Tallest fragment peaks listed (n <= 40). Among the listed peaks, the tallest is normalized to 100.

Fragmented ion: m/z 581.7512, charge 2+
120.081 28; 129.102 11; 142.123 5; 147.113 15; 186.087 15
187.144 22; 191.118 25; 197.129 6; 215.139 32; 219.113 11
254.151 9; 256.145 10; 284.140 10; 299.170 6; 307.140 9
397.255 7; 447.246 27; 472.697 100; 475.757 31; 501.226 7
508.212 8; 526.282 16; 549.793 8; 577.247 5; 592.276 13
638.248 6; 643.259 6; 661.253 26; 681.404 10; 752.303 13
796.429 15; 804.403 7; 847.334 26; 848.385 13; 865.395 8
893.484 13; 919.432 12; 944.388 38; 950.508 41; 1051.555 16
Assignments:
| m/z | ion |
|---|---|
| 120.081 | imm(F) |
| 129.102 | y1-H2O |
| 147.113 | y1 |
| 191.118 | a2 |
| 219.113 | b2 |
| 256.145 | PW-CO internal |
| 284.140 | PW internal |
| 307.140 | y2 |
| 472.697 | y7²⁺ |
| 501.226 | y4 |
| 508.212 | y8²⁺ |
| 638.248 | PWC(+57.02)GH internal |
| 661.253 | y5 |
| 847.334 | y6 |
| 944.388 | y7 |
Interpretation: FAPWC(+57.02)GHC(+57.02)K (prob. 99%)
Chemical formula: C52H71N15O12S2 | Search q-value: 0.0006 | Precursor neutral mass: 1161.488 Da | Termini: one end was not made by the enzyme | Order taken from the database: G6-H7

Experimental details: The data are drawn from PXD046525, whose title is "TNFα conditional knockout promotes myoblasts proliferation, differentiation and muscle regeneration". Origin (species): Mus musculus. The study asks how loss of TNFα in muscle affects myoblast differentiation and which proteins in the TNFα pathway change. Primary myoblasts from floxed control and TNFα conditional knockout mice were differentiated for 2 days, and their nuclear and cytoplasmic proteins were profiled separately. Sample conditions: material: primary myoblasts; genotype: floxed control (Tnf flox); time: 2 days differentiation; extract: cytoplasmic protein fraction. The digesting enzyme was trypsin. Acquired on Orbitrap Exploris 480 with HCD.